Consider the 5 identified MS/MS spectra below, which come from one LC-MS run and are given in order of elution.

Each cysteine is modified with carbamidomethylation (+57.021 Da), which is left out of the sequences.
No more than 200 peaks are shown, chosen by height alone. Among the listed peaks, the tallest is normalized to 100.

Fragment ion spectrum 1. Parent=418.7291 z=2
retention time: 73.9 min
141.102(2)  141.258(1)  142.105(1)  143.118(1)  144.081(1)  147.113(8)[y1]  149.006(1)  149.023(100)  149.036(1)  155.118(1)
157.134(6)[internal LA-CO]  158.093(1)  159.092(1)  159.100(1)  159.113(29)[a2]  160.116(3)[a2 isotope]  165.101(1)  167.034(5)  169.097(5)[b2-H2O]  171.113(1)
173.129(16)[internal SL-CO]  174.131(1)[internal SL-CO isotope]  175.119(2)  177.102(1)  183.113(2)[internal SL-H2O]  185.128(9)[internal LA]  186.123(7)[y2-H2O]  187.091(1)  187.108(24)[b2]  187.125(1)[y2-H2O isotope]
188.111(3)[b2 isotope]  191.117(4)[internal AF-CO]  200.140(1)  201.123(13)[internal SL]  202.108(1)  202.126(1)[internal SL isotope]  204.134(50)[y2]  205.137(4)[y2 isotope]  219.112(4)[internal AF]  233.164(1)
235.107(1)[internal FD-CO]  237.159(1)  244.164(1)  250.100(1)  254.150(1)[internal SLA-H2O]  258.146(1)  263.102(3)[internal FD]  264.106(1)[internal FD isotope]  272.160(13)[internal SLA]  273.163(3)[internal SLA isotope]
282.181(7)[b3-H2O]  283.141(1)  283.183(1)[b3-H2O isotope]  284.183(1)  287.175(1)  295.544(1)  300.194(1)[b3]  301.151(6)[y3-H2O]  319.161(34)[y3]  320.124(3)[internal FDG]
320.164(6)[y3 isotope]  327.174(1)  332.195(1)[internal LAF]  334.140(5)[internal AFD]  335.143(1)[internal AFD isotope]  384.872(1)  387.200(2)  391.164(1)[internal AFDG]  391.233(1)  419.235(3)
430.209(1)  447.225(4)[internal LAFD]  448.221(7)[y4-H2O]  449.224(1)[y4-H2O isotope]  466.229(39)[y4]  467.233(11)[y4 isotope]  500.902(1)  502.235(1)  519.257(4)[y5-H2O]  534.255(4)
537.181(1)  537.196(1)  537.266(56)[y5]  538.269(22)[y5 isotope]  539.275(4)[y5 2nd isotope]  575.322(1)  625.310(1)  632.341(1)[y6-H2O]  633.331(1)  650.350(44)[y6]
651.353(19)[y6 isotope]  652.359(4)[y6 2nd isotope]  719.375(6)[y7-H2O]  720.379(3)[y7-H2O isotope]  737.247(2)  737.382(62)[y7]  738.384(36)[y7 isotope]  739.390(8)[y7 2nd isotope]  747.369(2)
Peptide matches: {"VSLAFDGK": "99%"}
Order not fixed by the main ion series: none

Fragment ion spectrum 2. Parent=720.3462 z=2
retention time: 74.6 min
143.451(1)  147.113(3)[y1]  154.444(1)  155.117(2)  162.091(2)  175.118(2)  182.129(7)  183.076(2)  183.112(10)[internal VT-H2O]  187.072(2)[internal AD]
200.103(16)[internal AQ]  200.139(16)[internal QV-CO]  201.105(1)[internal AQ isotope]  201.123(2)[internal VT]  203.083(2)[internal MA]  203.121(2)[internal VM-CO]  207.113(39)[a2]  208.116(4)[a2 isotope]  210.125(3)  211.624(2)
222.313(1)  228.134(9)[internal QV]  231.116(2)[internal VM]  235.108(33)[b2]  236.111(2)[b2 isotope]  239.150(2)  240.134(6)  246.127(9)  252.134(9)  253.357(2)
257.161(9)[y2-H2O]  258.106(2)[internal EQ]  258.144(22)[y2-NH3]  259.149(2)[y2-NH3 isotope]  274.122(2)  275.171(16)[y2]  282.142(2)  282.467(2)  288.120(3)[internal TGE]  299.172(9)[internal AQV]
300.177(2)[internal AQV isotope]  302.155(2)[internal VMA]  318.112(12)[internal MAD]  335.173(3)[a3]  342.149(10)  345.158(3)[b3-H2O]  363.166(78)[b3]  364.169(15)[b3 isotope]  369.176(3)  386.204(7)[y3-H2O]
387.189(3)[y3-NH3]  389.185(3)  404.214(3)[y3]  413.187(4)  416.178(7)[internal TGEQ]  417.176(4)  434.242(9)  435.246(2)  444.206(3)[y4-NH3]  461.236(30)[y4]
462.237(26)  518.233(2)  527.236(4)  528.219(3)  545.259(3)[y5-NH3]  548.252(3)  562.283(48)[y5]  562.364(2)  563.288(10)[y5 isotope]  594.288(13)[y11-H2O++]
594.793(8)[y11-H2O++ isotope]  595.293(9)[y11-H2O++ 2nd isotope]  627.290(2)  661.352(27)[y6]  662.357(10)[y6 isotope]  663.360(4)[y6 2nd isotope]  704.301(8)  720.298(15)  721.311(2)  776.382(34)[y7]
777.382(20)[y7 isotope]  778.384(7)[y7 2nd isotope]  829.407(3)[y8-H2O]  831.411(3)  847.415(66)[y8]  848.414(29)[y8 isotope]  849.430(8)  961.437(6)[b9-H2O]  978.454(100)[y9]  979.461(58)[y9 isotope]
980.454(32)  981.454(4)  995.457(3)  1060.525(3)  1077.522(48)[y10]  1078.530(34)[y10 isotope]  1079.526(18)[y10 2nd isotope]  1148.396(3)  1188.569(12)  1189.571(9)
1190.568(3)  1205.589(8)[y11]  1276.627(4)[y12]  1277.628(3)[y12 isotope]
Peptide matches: {"YAQVMADVTGEQK": "99%"}
Order not fixed by the main ion series: none

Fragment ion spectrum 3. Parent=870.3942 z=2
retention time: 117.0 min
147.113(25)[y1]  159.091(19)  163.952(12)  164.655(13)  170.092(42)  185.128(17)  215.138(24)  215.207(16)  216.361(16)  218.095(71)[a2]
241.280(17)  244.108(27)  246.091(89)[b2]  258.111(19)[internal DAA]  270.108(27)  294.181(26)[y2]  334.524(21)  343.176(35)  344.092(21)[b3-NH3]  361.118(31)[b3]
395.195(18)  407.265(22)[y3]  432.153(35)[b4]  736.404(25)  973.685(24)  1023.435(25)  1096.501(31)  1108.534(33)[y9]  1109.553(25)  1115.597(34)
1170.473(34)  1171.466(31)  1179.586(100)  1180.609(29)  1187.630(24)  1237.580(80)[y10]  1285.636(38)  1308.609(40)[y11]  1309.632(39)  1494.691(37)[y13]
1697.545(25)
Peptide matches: {"NMDAAENCVQEALFK": "99%"}
Source protein: Uncharacterized protein (Bd1593, Q6MMN3)
Order not fixed by the main ion series: N1-M2, N7-A12

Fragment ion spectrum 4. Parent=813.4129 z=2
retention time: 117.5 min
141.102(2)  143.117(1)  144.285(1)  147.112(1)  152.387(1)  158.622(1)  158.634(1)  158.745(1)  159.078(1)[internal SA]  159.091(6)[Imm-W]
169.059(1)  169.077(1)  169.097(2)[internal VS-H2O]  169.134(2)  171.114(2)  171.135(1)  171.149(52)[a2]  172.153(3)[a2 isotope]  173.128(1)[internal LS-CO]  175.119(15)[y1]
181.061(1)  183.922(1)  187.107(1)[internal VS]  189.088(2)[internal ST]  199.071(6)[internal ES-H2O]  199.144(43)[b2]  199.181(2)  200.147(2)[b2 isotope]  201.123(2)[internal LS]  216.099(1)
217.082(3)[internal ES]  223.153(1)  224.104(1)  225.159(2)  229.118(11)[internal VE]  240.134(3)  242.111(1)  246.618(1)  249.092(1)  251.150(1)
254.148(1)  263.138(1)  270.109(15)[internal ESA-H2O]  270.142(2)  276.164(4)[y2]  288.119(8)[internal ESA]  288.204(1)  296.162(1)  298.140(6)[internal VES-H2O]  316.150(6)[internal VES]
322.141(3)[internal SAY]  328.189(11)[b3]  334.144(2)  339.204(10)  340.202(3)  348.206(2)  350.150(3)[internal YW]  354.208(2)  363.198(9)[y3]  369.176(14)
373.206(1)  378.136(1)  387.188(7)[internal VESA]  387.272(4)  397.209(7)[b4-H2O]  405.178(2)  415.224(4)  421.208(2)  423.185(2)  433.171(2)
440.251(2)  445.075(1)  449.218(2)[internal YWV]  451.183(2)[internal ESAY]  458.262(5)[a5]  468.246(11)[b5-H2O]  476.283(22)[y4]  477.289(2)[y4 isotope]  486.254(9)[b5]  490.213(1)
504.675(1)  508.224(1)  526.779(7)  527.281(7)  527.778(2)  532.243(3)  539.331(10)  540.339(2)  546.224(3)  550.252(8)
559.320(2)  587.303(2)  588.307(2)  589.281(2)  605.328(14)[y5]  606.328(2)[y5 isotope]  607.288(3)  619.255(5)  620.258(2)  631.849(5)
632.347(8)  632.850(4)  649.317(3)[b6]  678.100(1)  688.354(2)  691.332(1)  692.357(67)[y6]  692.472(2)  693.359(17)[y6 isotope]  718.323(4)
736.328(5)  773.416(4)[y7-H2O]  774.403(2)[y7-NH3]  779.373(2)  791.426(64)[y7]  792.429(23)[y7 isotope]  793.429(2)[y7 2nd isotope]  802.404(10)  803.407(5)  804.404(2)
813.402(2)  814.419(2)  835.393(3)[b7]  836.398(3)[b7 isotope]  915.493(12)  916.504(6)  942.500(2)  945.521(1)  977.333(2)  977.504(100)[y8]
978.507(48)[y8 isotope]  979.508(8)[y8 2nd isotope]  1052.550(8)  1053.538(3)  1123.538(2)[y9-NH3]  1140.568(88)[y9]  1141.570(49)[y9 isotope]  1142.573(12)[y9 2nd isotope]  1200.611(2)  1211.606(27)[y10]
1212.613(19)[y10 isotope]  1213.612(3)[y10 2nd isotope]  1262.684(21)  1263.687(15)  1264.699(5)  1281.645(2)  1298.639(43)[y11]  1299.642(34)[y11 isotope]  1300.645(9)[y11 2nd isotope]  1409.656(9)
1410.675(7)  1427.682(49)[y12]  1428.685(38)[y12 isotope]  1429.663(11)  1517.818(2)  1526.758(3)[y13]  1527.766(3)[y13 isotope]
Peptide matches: {"VVESAYWVSELSTR": "99%"}
Source protein: Adventurous gliding motility protein U (agmU, Q6MPL7)
Order not fixed by the main ion series: none

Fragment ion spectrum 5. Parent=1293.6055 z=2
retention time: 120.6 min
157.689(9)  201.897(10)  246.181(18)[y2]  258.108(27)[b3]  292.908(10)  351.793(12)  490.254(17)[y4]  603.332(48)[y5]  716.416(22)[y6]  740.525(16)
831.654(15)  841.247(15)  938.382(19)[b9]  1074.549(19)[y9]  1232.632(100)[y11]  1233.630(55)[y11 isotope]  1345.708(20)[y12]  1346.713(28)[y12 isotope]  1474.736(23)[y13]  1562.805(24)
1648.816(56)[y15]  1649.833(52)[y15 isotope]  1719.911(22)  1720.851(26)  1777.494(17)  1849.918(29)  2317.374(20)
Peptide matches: {"GAEYTSEEASSEISAQTEIIEDVK": "90%"}
Source protein: Chromosome partition protein Smc (B9G79_17490, A0A1Z3NCN8)
Order not fixed by the main ion series: G1-E3, Y4-A9, S14-A15, Q16-E18, E21-D22, V23-K24

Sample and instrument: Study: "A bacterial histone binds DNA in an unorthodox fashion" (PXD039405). Recorded for this sample: organism: Bdellovibrio bacteriovorus; material: cells; extract: whole cell extract; method: Q Exactive, HCD, 120 min gradient. The proteins were cleaved with trypsin. Method used for fragmentation: HCD.